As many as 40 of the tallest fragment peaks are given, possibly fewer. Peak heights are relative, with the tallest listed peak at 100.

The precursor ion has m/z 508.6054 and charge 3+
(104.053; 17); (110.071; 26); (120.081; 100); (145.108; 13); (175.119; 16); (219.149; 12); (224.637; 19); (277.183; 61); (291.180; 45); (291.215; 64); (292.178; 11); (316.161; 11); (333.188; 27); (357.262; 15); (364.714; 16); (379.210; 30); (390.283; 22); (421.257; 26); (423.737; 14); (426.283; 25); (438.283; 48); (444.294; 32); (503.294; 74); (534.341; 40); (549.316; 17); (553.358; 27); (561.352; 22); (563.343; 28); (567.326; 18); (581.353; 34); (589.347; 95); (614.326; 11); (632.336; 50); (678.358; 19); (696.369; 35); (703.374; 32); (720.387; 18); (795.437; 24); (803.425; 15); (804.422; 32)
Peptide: [iTRAQ4plex]-FSPLMTAEGLGTR (confidence 99%)
Modifications: an iTRAQ 4-plex tag on the N-terminus; Theoretical neutral mass: 1522.7935 Da; Error: +0.5 ppm; Intensity explained: 46%; Bonds covered: 9 of 12; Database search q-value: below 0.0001; Species: Mus musculus; Measured neutral mass: 1522.794 Da; Residues the ladder does not order: P3-L4, G9-L10, G11-T12
Fragment annotation:
* 175.119 = y1
* 333.188 = y3
* 503.294 = y5
* 632.336 = y6
* 703.374 = y7
* 804.422 = y8
* 292.178 = b1
* 379.210 = b2
* 589.347 = b4
* 720.387 = b5
* 316.161 = y3-NH3
* 614.326 = y6-H2O
* 803.425 = b6-H2O
* 561.352 = a4
* 104.053 = imm M
* 120.081 = imm F
* 145.108 = cleaved tag

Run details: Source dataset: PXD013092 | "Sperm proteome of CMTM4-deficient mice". Sample source (organism): Mus musculus. Conditions of this sample: material: sperm; itraq mix: Cmtm4 knockout and wild type. Digest: trypsin. These spectra were measured on Q Exactive.